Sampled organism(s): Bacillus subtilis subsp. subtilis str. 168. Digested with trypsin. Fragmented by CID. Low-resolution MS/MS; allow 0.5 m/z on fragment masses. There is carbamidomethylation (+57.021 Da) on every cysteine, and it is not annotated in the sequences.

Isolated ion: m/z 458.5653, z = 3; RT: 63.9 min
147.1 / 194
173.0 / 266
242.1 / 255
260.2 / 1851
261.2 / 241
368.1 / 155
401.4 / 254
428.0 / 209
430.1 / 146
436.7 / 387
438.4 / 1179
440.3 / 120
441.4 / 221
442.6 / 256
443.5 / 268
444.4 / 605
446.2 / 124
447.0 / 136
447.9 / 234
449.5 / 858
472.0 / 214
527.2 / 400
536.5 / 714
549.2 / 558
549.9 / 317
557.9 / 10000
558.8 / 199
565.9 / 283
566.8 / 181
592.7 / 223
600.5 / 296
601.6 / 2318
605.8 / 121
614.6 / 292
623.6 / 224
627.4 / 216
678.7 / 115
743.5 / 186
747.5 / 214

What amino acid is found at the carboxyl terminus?
Lysine, K.

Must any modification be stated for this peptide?
Yes - carbamylation on the N-terminus.

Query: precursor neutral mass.
Multiplying (m/z − 1.00728) by 3 gives a neutral mass of 1372.674 Da.

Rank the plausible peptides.
- [+43.0058]-EASRLFHDDIK, probability 90%

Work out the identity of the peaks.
{"173.0": "b1", "242.1": "y2-H2O", "260.2": "y2", "444.4": "y7^2+", "557.9": "b9^2+", "565.9": "y9^2+", "600.5": "b5", "601.6": "y10^2+", "614.6": "b10^2+", "627.4": "y5", "747.5": "b6"}

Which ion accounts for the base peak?
Ion: b9^2+. m/z: 557.9. Corresponds to the first 9 residues (EASRLFHDD), charge 2+.